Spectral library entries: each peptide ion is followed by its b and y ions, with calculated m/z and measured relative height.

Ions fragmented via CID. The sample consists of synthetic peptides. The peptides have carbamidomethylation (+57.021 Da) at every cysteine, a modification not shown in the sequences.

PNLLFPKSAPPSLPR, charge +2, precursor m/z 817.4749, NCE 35
1536.890/1[y14] 1459.831/1[b14]
1422.847/1[y13] 1362.778/3[b13]
1309.763/4[y12] 1249.694/1[b12]
1196.679/24[y11] 1162.662/1[b11]
1065.609/1[b10] 1049.610/100[y10]
968.556/10[b9] 952.557/3[y9]
897.519/2[b8] 824.462/9[y8]
810.487/1[b7] 768.948/3[y14(2+)]
737.430/8[y7] 730.419/1[b14(2+)]
711.927/5[y13(2+)] 682.392/1[b6]
681.893/1[b13(2+)] 666.393/21[y6]
655.385/2[y12(2+)] 625.351/1[b12(2+)]
598.843/4[y11(2+)] 585.340/12[b5]
569.341/2[y5] 533.308/1[b10(2+)]
525.309/3[y10(2+)] 476.782/1[y9(2+)]
472.288/4[y4] 449.263/1[b8(2+)]
438.271/7[b4] 385.256/1[y3]
369.219/1[y7(2+)] 325.187/11[b3]
272.172/1[y2]

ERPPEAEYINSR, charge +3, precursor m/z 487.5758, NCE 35
1085.526/1[b9] 1078.516/1[y9]
981.464/1[y8] 972.442/5[b8]
852.421/4[y7] 809.379/25[b7]
781.384/10[y6] 680.336/14[b6]
666.339/3[y11(2+)] 652.341/77[y5]
643.804/2[b11(2+)] 609.299/17[b5]
600.288/7[b10(2+)] 588.288/9[y10(2+)]
543.267/39[b9(2+)] 539.762/1[y9(2+)]
491.235/1[y8(2+)] 489.278/2[y4]
480.257/3[b4] 426.714/16[y7(2+)]
405.193/43[b7(2+)] 391.196/15[y6(2+)]
383.204/1[b3] 376.194/100[y3]
340.672/10[b6(2+)] 326.674/45[y5(2+)]
305.153/2[b5(2+)] 286.151/6[b2]
262.151/11[y2] 245.143/15[y4(2+)]
192.106/1[b3(2+)] 188.601/1[y3(2+)]
175.119/4[y1]

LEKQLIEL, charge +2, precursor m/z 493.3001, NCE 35
872.509/5[y7] 854.498/32[b7]
743.466/50[y6] 725.456/100[b6]
615.371/6[y5] 612.372/28[b5]
499.287/3[b4] 487.313/1[y4]
436.758/3[y7(2+)] 427.753/94[b7(2+)]
374.229/19[y3] 372.237/1[y6(2+)]
371.229/6[b3] 363.231/7[b6(2+)]
261.145/22[y2] 250.147/1[b4(2+)]
243.134/96[b2]

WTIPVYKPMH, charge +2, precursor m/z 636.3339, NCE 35
1116.591/8[b9] 1085.581/1[y9]
985.551/3[b8] 984.534/6[y8]
888.498/1[b7] 871.449/100[y7]
774.397/2[y6] 760.403/1[b6]
675.328/6[y5] 597.340/5[b5]
558.799/1[b9(2+)] 543.294/2[y9(2+)]
512.265/4[y4] 498.271/1[b4]
493.279/6[b8(2+)] 492.770/15[y8(2+)]
444.753/1[b7(2+)] 436.228/17[y7(2+)]
401.218/2[b3] 387.702/1[y6(2+)]
384.170/9[y3] 338.168/1[y5(2+)]
288.134/5[b2] 287.117/1[y2]

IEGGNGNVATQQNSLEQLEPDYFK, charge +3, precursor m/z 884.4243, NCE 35
1982.941/2[b19] 1853.899/1[b18]
1740.815/1[b17] 1612.756/4[b16]
1610.770/1[y13] 1483.714/5[b15]
1482.711/1[y12] 1370.630/2[b14]
1368.668/1[y11] 1283.597/5[b13]
1281.636/3[y10] 1269.591/1[y23(2+)]
1176.559/2[y21(2+)] 1169.555/16[b12]
1168.552/14[y9] 1062.516/2[y18(2+)]
1041.496/12[b11] 1039.510/14[y8]
1005.494/5[y17(2+)] 955.960/10[y16(2+)]
920.442/29[y15(2+)] 913.437/10[b10]
911.451/17[y7] 869.918/12[y14(2+)]
812.390/16[b9] 805.888/8[y13(2+)]
798.367/64[y6] 741.353/18[b8]
684.838/1[y11(2+)] 669.324/100[y5]
642.284/6[b7] 641.322/3[y10(2+)]
584.780/2[y9(2+)] 572.271/3[y4]
528.241/2[b6] 520.258/4[y8(2+)]
471.220/1[b5] 457.245/4[y3]
456.229/1[y7(2+)] 357.177/1[b4]
335.166/1[y5(2+)] 300.155/1[b3]
294.181/4[y2]

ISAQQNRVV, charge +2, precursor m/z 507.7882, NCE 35
901.485/9[y8] 897.490/2[b8]
814.453/19[y7] 798.422/14[b7]
743.416/14[y6] 642.321/2[b6]
615.357/25[y5] 528.278/4[b5]
487.299/19[y4] 451.246/8[y8(2+)]
449.249/100[b8(2+)] 407.730/26[y7(2+)]
399.714/35[b7(2+)] 373.256/8[y3]
372.212/5[y6(2+)] 308.182/1[y5(2+)]
272.160/1[b3] 244.153/1[y4(2+)]
217.155/6[y2] 201.123/8[b2]

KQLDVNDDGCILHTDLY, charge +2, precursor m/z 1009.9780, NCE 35
1890.854/1[y16] 1837.875/1[b16]
1762.795/11[y15] 1724.791/1[b15]
1649.711/9[y14] 1609.764/1[b14]
1534.684/20[y13] 1508.716/10[b13]
1435.616/21[y12] 1371.657/46[b12]
1321.573/9[y11] 1258.573/25[b11]
1206.546/29[y10] 1145.489/7[b10]
1091.519/41[y9] 1034.498/2[y8]
985.458/2[b9] 945.931/11[y16(2+)]
928.437/52[b8] 919.441/100[b16(2+)]
874.467/7[y7] 862.899/94[b15(2+)]
825.359/5[y14(2+)] 813.410/32[b7]
805.386/17[b14(2+)] 767.846/2[y13(2+)]
761.383/15[y6] 754.862/26[b13(2+)]
718.312/2[y12(2+)] 698.383/6[b6]
686.332/1[b12(2+)] 661.290/1[y11(2+)]
648.299/25[y5] 629.790/1[b11(2+)]
584.340/9[b5] 573.248/1[b10(2+)]
546.263/1[y9(2+)] 511.240/2[y4]
493.233/1[b9(2+)] 485.272/12[b4]
410.192/1[y3] 370.245/2[b3]
295.165/1[y2]